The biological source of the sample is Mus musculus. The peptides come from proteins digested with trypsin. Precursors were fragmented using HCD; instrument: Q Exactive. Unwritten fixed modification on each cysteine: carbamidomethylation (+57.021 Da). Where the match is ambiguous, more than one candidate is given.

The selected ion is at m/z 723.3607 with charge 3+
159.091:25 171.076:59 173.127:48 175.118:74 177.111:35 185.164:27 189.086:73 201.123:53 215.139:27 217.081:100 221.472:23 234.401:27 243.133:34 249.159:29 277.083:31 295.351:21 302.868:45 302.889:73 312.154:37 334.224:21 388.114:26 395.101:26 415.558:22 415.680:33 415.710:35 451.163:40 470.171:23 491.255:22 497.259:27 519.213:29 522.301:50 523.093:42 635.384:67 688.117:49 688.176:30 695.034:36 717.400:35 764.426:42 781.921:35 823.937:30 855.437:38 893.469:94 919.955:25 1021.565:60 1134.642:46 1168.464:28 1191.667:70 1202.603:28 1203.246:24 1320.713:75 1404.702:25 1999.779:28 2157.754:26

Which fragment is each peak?
* 175.118 = y1 +R
* 522.301 = y4 +AYL
* 635.384 = y5 +L
* 764.426 = y6 +E
* 893.469 = y7 +E
* 1021.565 = y8 +K
* 1134.642 = y9 +L
* 1191.667 = y10 +G
* 1320.713 = y11 +E
* 717.400 = y12++ +I
* 781.921 = y13++ +Q[Deamidated]
* 855.437 = y14++ +M[Oxidation]
* 919.955 = y15++ +E
* 217.081 = b2 +TD
* 312.154 = b3-H2O
* 189.086 = a2
* 215.139 = int(LE-CO)
* 243.133 = int(LE)
* 277.083 = int(EM[Oxidation])
* 519.213 = int(LEM[Oxidation]Q[Deamidated])

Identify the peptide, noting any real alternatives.
TDLEM[Oxidation]Q[Deamidated]IEGLKEELAYLR, 0.99